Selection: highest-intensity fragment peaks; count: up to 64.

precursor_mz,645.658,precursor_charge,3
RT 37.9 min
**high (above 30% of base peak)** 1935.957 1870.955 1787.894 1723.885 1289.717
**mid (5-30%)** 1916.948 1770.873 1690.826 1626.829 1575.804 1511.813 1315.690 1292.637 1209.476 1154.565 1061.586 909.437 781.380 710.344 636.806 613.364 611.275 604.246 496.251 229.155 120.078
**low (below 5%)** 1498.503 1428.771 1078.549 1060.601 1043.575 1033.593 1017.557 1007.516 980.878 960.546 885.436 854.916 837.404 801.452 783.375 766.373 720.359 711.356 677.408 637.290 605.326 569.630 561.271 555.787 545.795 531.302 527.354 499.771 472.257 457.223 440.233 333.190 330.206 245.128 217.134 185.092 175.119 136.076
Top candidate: FPDM[+15.9949]IRHLQAVDYASR (very strong)
Elemental formula: C85H131N25O25S; Calculated monoisotopic mass: 1933.9469 Da; Bond coverage: 14 of 15; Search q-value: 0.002; Organism: Homo sapiens; Precursor neutral mass: 1933.952 Da; Order taken from the database: R6-H7
Peak annotations: 1787.894 (y15); 1723.885 (y15-CH4SO); 1626.829 (y14-CH4SO); 1690.826 (y14); 781.380 (y7); 120.078 (imm F); 496.251 (y4); 611.275 (y5); 909.437 (y8); 1511.813 (y13-CH4SO); 1575.804 (y13); 1315.690 (y11); 1770.873 (y15-NH3); 710.344 (y6); 1154.565 (b9); 1428.771 (y12); 720.359 (b12 2+); 711.356 (b12-H2O 2+); 837.404 (b14 2+); 217.134 (a2); 333.190 (y3); 457.223 (b7 2+); 245.128 (b2); 136.076 (imm Y); 175.119 (y1); 885.436 (y15-H2O 2+)

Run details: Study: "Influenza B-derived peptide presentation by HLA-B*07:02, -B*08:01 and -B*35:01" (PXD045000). Derived from Homo sapiens. Experimental condition: strain: C1R.B*07:02; material: B-lymphoblastoid cells; genotype: transfected with HLA-B*07:02; treatment: uninfected; extract: HLA class I peptides immunopurified with W6/32 antibody; fraction: pool 4. Enzyme: none (no digestion step). Acquired on Q Exactive.